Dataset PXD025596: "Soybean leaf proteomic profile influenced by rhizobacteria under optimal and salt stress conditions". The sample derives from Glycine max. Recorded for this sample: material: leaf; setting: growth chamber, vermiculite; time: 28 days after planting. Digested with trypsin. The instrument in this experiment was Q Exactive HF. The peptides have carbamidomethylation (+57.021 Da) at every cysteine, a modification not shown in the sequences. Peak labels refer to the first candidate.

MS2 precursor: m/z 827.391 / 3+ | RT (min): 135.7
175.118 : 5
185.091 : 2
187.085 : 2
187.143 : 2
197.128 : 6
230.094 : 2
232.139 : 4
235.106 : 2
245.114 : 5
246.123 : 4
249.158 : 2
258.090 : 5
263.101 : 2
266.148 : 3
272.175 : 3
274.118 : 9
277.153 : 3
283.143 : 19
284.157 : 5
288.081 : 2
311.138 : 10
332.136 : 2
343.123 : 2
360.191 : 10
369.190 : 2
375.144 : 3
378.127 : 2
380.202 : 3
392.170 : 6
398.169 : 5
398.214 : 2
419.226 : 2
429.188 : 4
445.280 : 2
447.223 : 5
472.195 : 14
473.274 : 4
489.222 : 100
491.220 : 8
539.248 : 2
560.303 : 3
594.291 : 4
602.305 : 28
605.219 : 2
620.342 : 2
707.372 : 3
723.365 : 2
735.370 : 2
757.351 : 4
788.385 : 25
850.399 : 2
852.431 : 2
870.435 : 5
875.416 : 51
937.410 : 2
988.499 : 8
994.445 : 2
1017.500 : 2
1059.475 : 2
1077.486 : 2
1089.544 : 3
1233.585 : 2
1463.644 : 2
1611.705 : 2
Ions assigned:
489.222: y4
875.416: y7
602.305: y5
788.385: y6
283.143: a2
472.195: y4-NH3
360.191: internal PVY
311.138: b2
274.118: internal SW
988.499: y8
197.128: internal PV
392.170: y3
284.157: internal SPV
258.090: internal PC
870.435: b7
398.169: b3
447.223: internal SPVY
245.114: y4^2+
175.118: y1
473.274: internal PVYL
594.291: b5
232.139: y2
757.351: b6
246.123: internal SW-CO
1089.544: y9
277.153: internal YL
266.148: internal SPV-H2O
375.144: y3-NH3
852.431: b7-H2O
249.158: internal YL-CO
378.127: internal FDD
230.094: internal PC-CO
235.106: internal FS
620.342: internal PVYLF
735.370: internal PVYLFD
185.091: internal SP
1463.644: y13
1017.500: b8
263.101: internal FD
288.081: internal DDG
539.248: internal YLFD
Suggested sequence: YFSPVYLFDDGSTISWIPCGR
Chance of being right: 0.99
Molecular formula: C116H162N26O33S
Calculated monoisotopic mass: 2479.1518 Da
Matched intensity: 87%
Backbone bonds with an ion: 15 of 20
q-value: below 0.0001
Precursor neutral mass: 2479.151 Da